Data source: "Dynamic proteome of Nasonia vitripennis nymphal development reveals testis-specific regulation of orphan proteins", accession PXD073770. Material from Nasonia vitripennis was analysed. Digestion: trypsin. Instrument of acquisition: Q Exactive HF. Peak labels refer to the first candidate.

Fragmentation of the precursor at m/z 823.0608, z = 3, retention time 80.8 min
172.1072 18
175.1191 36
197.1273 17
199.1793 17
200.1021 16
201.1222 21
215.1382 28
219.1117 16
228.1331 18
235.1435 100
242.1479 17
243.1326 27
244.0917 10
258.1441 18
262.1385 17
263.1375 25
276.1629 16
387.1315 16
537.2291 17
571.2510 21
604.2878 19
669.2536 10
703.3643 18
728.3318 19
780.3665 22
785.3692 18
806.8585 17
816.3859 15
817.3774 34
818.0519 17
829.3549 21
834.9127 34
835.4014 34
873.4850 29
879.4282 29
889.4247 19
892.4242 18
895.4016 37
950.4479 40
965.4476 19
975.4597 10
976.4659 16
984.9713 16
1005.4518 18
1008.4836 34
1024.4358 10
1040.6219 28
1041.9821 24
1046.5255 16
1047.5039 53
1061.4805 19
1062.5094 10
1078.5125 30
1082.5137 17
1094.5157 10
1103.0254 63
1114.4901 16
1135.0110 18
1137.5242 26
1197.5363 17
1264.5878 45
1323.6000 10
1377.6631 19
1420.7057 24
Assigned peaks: 780.3665 = y6 | 895.4016 = y7 +D | 1008.4836 = y8 +L | 1137.5242 = y9 +E | 1323.6000 = y10 +W | 1103.0254 = y18++ | 263.1375 = b2 +YV | 976.4659 = b8 | 1047.5039 = b9 +A | 258.1441 = y2-H2O | 835.4014 = b14-H2O++ | 235.1435 = a2 | 817.3774 = precursor-NH3+++
Top hit: YVDEVVRDAPWELDDEFIEK
Estimated confidence: 90%
Alternative assignments: none close
Modified residues: none | Chemical formula: C112H163N25O38 | Precursor error: +0.6 ppm | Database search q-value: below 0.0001 | Residues whose order the peaks leave open: Y1-V2, D3-D8, D15-K20